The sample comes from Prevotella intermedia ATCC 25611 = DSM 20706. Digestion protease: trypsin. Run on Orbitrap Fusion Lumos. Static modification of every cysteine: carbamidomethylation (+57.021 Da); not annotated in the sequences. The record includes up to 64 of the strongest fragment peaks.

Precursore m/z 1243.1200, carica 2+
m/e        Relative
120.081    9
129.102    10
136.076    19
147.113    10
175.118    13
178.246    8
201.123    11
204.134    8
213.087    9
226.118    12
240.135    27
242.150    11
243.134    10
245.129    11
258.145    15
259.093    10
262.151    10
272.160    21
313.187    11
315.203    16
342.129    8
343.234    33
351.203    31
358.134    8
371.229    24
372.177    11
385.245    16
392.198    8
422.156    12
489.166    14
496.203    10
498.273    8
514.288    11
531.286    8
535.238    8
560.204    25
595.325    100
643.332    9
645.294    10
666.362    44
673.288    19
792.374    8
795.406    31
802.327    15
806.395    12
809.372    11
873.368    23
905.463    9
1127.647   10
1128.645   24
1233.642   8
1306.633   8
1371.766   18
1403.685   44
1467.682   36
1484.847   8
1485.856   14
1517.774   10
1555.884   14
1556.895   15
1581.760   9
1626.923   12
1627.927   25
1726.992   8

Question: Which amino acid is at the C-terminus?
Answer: Lysine (K)

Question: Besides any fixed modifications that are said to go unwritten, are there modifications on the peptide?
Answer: Yes. Reportable: oxidation on M13.

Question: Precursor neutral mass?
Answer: A neutral mass of 2484.225 Da follows from (m/z − 1.00728) × 2.

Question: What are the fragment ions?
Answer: y1 (147.11), y2 (204.13), y3 (351.20), y4 (498.27), y5 (595.33), y6 (666.36), y7 (795.41), y13 (1467.68), b2 (201.12), b3 (258.15), b4 (371.23), b8 (905.46), y1-H2O (129.10), y12-CH4SO (1306.63), y13-CH4SO (1403.69), b3-H2O (240.14), a4 (343.23), int(TGI) (272.16), int(PDE) (342.13), int(IEE) (372.18), int(TGII) (385.25), int(PFF) (392.20), int(EEY) (422.16), int(PDEM(ox)) (489.17), int(IEEY) (535.24), int(PDEM(ox)A) (560.20), int(PDEM(ox)AI) (673.29), imm(F) (120.08), imm(Y) (136.08)

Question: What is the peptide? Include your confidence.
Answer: VTGIIEEYLPDEM(ox)AIEAPFFGK, 0.90